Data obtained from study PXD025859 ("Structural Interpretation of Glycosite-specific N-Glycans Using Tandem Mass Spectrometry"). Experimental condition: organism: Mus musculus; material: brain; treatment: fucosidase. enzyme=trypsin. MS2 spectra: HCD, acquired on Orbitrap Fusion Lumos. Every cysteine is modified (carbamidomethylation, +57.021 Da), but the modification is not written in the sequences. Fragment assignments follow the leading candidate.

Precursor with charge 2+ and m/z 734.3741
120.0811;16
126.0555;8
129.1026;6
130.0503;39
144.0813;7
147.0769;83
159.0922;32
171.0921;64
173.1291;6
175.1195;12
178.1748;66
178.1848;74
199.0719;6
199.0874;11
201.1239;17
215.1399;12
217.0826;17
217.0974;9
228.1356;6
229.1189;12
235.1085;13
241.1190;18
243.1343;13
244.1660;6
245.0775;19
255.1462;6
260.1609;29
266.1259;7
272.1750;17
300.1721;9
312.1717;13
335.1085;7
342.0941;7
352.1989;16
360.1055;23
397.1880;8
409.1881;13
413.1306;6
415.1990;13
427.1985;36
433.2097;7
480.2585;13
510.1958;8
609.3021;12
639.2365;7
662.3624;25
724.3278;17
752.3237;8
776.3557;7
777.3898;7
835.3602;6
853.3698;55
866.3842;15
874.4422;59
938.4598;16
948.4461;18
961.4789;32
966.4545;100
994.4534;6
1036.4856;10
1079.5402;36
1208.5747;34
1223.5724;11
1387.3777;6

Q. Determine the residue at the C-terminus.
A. Q = glutamine.

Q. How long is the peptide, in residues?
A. A total of 12 residues.

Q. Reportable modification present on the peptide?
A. No, none.

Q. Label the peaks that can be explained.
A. 147.0769 = y1, 260.1609 = y2, 215.1399 = b2, 352.1989 = b3, 480.2585 = b4, 609.3021 = b5, 724.3278 = b6, 853.3698 = b7, 966.4545 = b8, 1079.5402 = b9, 1208.5747 = b10, 130.0503 = y1-NH3, 243.1343 = y2-NH3, 835.3602 = b7-H2O, 948.4461 = b8-H2O, 938.4598 = a8, 510.1958 = int(HQED)

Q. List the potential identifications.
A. TIHQEDELIEIQ
Certainty: very strong

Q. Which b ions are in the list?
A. b2, b3, b4, b5, b6, b7, b8, b9 and b10.